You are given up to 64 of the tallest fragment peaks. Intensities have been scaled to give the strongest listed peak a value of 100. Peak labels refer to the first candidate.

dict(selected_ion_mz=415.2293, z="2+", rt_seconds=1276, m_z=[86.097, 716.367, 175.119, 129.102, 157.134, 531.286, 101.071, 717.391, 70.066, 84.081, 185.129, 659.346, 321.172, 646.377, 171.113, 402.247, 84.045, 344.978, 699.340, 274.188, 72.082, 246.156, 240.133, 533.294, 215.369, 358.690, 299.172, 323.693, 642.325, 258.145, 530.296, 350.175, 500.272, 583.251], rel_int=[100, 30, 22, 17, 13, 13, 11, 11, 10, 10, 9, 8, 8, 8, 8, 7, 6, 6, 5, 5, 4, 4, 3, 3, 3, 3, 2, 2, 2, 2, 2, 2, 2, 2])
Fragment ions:
| m/z | ion |
|---|---|
| 72.08 | V immonium |
| 84.05 | E-H2O immonium |
| 86.10 | L/I immonium |
| 101.07 | Q immonium |
| 171.11 | b2 |
| 175.12 | y1 |
| 274.19 | y2 |
| 299.17 | b3 |
| 321.17 | y5-H2O++ |
| 350.18 | y6-NH3++ |
| 358.69 | y6++ |
| 402.25 | y3 |
| 531.29 | y4 |
| 642.33 | y5-NH3 |
| 659.35 | y5 |
| 699.34 | y6-NH3 |
| 716.37 | y6 |
Interpretation: LGQEQVR
Estimated confidence: 99%
Other contenders: none found
PTMs: none | Chemical formula: C34H60N12O12 | Calculated mass: 828.4454 Da | Share of listed intensity explained: 69% | Bonds covered: 6 of 6 | Protein's organism: Mus musculus

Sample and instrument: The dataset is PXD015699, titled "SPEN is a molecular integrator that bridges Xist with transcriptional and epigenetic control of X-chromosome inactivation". The analysed material came from Mus musculus. Sample details: material: nuclear extract; extract: GFP-trap immunoprecipitate. The peptides result from digestion with trypsin. Which instrument and fragmentation? Q Exactive HF-X and HCD.